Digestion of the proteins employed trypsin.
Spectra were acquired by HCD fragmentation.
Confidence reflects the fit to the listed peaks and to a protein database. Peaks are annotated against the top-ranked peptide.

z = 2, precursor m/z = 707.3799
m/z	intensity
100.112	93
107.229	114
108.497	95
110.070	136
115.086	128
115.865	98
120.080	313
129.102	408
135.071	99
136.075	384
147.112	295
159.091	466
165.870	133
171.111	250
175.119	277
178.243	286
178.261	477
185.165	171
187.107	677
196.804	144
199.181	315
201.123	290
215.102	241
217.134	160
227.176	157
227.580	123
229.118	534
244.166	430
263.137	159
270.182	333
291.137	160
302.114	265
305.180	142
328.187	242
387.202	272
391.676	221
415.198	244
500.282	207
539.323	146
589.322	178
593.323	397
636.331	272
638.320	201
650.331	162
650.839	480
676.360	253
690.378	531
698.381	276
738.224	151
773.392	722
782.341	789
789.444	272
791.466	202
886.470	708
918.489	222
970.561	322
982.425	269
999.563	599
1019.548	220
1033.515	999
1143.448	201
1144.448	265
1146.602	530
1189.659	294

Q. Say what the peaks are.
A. {"y1 +K": 147.112, "y2 +P": 244.166, "y6": 636.331, "y7 +H": 773.392, "y7++": 387.202, "y8 +L": 886.470, "y9 +I": 999.563, "y9++": 500.282, "y10++ +W": 593.323, "y11++ +N[Deamidated]": 650.839, "b2 +LN[Deamidated]": 229.118, "b3 +W": 415.198, "y1-H2O": 129.102, "a2": 201.123, "precursor-H2O++": 698.381, "Imm-H": 110.070, "Imm-F": 120.080, "Imm-W": 159.091}

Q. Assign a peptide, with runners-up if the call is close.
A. LN[Deamidated]WILHFGTSPK
Confidence in the match: high
Runners-up: none found

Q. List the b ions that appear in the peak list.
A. b2 and b3.

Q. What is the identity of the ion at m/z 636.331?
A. The peak at m/z 636.331 comes from y6, that is, the last 6 residues (FGTSPK), charge 1+.

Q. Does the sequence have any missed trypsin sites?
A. None.